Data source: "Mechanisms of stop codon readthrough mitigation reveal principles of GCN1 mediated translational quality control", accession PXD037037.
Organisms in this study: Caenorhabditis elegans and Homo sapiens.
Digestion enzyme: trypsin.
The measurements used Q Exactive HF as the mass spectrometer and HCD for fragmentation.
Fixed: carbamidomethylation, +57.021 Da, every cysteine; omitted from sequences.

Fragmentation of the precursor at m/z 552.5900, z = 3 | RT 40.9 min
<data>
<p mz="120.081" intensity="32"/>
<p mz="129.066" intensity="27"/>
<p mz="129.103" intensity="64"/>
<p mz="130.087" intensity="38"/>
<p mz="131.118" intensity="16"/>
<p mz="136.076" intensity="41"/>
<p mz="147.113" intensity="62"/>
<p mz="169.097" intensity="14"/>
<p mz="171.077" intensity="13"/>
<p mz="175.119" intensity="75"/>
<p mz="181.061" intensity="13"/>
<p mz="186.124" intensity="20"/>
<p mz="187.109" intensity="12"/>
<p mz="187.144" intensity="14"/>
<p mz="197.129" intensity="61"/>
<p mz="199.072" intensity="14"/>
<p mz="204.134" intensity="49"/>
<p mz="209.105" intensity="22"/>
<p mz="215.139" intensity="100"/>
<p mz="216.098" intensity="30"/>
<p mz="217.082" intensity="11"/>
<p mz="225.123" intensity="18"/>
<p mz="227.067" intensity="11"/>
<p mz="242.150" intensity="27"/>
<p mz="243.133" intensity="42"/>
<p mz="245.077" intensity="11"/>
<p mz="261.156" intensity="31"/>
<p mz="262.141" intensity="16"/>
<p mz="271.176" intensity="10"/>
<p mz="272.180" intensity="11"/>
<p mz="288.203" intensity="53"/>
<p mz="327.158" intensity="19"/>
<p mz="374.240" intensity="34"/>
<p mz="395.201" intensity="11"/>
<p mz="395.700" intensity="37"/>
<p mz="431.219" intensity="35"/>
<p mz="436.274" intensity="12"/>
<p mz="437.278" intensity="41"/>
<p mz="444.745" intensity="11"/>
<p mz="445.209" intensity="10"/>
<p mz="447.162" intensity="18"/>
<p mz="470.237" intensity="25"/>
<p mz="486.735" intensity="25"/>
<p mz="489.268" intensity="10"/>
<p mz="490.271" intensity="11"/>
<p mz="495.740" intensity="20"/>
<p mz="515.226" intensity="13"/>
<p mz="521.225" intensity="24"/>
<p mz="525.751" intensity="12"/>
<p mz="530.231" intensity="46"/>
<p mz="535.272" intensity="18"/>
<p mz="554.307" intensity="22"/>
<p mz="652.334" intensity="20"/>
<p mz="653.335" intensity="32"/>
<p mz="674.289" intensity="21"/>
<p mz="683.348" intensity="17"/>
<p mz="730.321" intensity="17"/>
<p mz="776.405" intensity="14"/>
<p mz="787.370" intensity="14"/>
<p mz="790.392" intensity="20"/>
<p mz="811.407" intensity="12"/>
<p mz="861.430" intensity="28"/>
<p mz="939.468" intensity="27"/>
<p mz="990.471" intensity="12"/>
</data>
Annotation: y1 +R at 175.119, y2 +L at 288.203, y4 +HE at 554.307, y5 +E at 683.348, y6 +Q at 811.407, y8 +GA at 939.468, y8 2+ at 470.237, b2 +EI at 243.133, y2-NH3 at 271.176, y9-H2O 2+ at 525.751, b2-H2O at 225.123, a2 at 215.139
Match: EIEDTEGAQEHELR
Probability: 99%
Chemical formula: C67H106N20O29 | Calculated mass: 1654.7435 Da | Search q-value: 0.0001 | Protein: Protein kinase domain-containing protein (gck-4, A0A4V0IKG6) | Taxon: Caenorhabditis elegans | Stretches of unproven order: E1-I2, E3-E6, G7-A8, H11-E12
Likely co-fragmented peptide: IEAHYDIGGK/2 at m/z 551.78, with y1 at 147.113, y2 at 204.134, y3 at 261.156, y4 at 374.240, y5 at 489.268, y6 at 652.334